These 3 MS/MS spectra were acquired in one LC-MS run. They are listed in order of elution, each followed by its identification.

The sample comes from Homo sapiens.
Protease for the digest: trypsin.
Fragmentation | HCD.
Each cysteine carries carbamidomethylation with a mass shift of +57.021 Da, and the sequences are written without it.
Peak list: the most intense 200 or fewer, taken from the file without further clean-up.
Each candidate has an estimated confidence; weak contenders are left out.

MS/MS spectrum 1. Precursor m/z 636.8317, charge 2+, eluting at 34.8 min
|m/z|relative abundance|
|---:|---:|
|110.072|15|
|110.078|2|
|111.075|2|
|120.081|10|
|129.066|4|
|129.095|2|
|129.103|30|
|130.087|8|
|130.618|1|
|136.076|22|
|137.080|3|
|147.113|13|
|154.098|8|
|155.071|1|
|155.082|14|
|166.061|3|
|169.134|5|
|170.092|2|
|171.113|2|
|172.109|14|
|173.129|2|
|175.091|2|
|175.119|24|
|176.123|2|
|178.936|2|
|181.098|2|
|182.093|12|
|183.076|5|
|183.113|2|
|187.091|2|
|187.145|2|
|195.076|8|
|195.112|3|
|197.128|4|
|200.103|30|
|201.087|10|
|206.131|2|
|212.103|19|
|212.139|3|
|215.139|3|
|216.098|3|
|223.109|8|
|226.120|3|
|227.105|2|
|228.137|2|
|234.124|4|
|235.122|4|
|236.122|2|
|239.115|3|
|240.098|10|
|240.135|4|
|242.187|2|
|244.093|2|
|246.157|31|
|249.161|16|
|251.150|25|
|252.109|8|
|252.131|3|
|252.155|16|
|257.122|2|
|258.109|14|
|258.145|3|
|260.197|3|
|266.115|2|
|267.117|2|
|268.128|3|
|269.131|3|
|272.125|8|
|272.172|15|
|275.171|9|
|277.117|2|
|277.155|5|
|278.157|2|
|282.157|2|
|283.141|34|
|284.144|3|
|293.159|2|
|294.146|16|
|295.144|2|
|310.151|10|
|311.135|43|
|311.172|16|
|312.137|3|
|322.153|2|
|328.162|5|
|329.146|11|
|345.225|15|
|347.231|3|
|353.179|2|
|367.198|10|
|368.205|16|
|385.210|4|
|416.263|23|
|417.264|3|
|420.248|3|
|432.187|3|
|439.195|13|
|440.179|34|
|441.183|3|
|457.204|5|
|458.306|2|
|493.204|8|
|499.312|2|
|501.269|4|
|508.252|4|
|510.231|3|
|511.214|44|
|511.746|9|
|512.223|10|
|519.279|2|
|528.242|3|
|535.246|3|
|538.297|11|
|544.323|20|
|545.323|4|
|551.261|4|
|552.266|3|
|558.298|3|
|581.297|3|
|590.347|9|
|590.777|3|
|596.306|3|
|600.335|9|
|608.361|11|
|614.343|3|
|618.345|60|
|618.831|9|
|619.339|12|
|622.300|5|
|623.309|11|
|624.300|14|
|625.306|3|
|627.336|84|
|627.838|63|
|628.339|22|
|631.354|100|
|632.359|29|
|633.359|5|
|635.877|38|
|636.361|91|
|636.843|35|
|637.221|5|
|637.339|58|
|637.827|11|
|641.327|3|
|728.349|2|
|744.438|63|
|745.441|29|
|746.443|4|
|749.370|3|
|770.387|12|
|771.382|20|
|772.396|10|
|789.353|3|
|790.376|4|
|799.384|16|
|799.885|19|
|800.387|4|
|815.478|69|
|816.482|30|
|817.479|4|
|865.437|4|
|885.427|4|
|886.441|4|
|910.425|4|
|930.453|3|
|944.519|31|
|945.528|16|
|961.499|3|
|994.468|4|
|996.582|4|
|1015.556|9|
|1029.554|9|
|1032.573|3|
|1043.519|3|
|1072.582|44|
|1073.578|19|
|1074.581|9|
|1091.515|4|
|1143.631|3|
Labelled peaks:
- y1, 175.12
- y2, 246.16
- y3, 345.23
- y4, 416.26
- y5, 544.32
- y6, 631.35
- y7, 744.44
- y8, 815.48
- y9, 944.52
- y10, 1015.56
- y11, 1072.58
- b2, 200.10
- b3, 257.12
- b4, 328.16
- b5, 457.20
- b6, 528.24
- b7, 641.33
- b2-H2O, 182.09
- b2-NH3, 183.08
- b3-H2O, 239.12
- b3-NH3, 240.10
- b4-H2O, 310.15
- b4-NH3, 311.14
- b5-H2O, 439.20
- b5-NH3, 440.18
- b6-H2O, 510.23
- b6-NH3, 511.21
- b7-NH3, 624.30
- b10-NH3, 910.43
- a2, 172.11
- p-H2O(2+), 627.34
- int AG, 129.07
- int AV, 171.11
- int AE, 201.09
- int SQ, 216.10
- int GAE, 258.11
- int AEA, 272.13
- int AGAE, 329.15
- int AEAL, 385.21
- y1 isotope, 176.12
- b4-NH3 isotope, 312.14
- y4 isotope, 417.26
- b5-NH3 isotope, 441.18
- y5 isotope, 545.32
- b7-NH3 isotope, 625.31
- p-H2O(2+) isotope, 627.84
- p-H2O(2+) 2nd isotope, 628.34
- y6 isotope, 632.36
- y6 2nd isotope, 633.36
- y7 isotope, 745.44
- y7 2nd isotope, 746.44
- y8 isotope, 816.48
- y8 2nd isotope, 817.48
- y9 isotope, 945.53
- y11 isotope, 1073.58
- y11 2nd isotope, 1074.58
First choice: QAGAEALSQAVAR picked at isotope +1
Confidence: 0.90
Other possibilities: none
Elemental formula: C52H90N18O19
Order taken from the database: Q1-A2

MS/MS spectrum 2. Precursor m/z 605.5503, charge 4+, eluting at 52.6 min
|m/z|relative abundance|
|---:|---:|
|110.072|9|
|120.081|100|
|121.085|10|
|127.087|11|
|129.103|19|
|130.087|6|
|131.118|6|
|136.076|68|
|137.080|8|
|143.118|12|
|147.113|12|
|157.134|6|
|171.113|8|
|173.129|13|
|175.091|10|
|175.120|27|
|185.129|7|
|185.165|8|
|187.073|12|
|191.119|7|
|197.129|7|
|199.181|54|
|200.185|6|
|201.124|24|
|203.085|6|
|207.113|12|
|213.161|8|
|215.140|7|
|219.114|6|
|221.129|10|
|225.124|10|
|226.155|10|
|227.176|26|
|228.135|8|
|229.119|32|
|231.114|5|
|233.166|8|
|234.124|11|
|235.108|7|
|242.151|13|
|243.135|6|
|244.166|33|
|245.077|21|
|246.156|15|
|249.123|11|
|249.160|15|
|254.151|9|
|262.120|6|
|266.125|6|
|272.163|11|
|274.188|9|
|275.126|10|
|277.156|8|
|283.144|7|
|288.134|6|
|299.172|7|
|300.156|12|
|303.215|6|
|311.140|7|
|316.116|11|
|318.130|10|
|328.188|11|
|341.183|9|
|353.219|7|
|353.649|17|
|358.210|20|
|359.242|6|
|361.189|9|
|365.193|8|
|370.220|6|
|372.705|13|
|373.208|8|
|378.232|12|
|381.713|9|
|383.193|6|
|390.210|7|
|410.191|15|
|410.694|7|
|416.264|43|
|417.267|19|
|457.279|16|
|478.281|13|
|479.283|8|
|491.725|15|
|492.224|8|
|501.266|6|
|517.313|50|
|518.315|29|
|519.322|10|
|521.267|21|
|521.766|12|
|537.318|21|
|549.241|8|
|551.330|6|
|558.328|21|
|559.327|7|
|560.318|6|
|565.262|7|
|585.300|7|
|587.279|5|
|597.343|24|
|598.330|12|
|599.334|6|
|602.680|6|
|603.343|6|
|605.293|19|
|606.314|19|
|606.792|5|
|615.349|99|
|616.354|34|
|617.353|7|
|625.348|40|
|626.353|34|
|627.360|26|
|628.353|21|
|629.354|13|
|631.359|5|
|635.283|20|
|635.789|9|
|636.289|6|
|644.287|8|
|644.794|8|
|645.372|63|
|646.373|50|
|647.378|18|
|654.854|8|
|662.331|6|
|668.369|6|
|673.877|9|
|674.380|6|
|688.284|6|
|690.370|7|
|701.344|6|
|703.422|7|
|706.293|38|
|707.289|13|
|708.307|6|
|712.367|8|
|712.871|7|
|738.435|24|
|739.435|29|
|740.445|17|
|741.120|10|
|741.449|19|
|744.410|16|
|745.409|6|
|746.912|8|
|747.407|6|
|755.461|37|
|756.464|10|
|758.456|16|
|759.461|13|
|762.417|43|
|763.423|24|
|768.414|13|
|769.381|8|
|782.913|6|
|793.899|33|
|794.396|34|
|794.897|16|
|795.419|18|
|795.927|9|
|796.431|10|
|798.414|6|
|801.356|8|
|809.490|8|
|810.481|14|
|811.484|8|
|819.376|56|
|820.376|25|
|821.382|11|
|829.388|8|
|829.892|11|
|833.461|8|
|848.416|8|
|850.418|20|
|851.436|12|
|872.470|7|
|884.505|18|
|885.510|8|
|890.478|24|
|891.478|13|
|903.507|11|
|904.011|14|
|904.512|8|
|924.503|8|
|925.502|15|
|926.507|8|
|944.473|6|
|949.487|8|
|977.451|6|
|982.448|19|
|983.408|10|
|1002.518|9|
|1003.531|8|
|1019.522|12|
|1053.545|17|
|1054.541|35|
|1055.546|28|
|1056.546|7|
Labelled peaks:
- y1, 147.11
- y2, 244.17
- y3, 358.21
- y4, 457.28
- y5, 558.33
- y6, 615.35
- y7, 762.42
- y7(2+), 381.71
- y8, 833.46
- y9, 890.48
- y10, 1019.52
- b2, 275.13
- b6(2+), 318.13
- b7, 706.29
- b7(2+), 353.65
- b8, 819.38
- b8(2+), 410.19
- b9, 982.45
- b9(2+), 491.73
- b10(2+), 565.26
- b16(2+), 829.39
- y1-H2O, 129.10
- y1-NH3, 130.09
- y2-H2O, 226.16
- y3-NH3, 341.18
- y6-H2O, 597.34
- y6-H2O(2+), 299.17
- y7-H2O, 744.41
- y7-H2O(2+), 372.71
- y9-H2O, 872.47
- b7-H2O, 688.28
- b12-H2O(2+), 635.28
- int TGL-H2O, 254.15
- int TGL, 272.16
- int DAL, 300.16
- H immonium, 110.07
- F immonium, 120.08
- Y immonium, 136.08
- F immonium isotope, 121.09
- Y immonium isotope, 137.08
- y7-H2O(2+) isotope, 373.21
- b8(2+) isotope, 410.69
- b9(2+) isotope, 492.22
- y5 isotope, 559.33
- y6 isotope, 616.35
- y6 2nd isotope, 617.35
- b12-H2O(2+) isotope, 635.79
- b12-H2O(2+) 2nd isotope, 636.29
- b7 isotope, 707.29
- y7-H2O isotope, 745.41
- y7 isotope, 763.42
- b8 isotope, 820.38
- b8 2nd isotope, 821.38
- b16(2+) isotope, 829.89
- y9 isotope, 891.48
First choice: HHSGTDALYFTGLEGAFGTVNPK
Confidence: 0.99
Other possibilities: none
Elemental formula: C109H159N29O34
Order taken from the database: S3-D6, T11-L13

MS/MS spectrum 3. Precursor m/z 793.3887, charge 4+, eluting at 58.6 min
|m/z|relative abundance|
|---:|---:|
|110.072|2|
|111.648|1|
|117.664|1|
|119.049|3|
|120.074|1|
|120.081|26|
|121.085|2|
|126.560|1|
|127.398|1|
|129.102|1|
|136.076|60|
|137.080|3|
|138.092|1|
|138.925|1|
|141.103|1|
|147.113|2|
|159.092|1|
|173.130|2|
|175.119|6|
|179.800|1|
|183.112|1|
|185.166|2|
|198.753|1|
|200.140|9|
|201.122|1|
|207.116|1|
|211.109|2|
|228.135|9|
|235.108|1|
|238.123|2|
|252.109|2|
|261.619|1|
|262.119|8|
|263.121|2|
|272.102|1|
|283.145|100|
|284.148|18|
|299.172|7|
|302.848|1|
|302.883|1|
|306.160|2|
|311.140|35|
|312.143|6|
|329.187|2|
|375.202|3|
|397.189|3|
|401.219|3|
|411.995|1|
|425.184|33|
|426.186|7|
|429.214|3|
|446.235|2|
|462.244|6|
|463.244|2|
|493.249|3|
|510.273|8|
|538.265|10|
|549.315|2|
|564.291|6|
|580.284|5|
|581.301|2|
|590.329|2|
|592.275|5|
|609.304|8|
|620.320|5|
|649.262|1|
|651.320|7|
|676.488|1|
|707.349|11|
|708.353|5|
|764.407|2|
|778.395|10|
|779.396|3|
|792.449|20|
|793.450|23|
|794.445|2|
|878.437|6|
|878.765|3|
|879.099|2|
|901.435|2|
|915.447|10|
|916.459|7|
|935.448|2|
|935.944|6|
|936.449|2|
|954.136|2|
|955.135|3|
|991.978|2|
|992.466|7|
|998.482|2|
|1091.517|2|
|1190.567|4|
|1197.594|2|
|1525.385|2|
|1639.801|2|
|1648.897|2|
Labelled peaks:
- y1, 175.12
- y2, 306.16
- y4, 462.24
- y6, 620.32
- y7, 707.35
- y8, 778.40
- y9, 915.45
- y17(2+), 935.45
- y18(2+), 991.98
- y25(3+), 878.44
- y27(3+), 954.14
- b2, 311.14
- b3, 425.18
- b4, 538.27
- b5, 609.30
- y10-CH4SO, 998.48
- b5-NH3, 592.28
- a2, 283.15
- a3, 397.19
- a4, 510.27
- int NL-CO, 200.14
- int NL, 228.14
- int GGH, 252.11
- int FN, 262.12
- int NLA, 299.17
- int FNL, 375.20
- H immonium, 110.07
- F immonium, 120.08
- Y immonium, 136.08
- F immonium isotope, 121.09
- Y immonium isotope, 137.08
- int FN isotope, 263.12
- a2 isotope, 284.15
- b2 isotope, 312.14
- b3 isotope, 426.19
- y4 isotope, 463.24
- y7 isotope, 708.35
- y8 isotope, 779.40
- y25(3+) isotope, 878.77
- y25(3+) 2nd isotope, 879.10
- y9 isotope, 916.46
First choice: YFNLASQGGHILAFYNLAQM[Oxidation]HASGTGVMR
Confidence: 0.90
Other possibilities: none
Elemental formula: C141H212N40O40S2
Order taken from the database: Y1-F2, S6-I11, A13-M20, G24-T25, G26-V27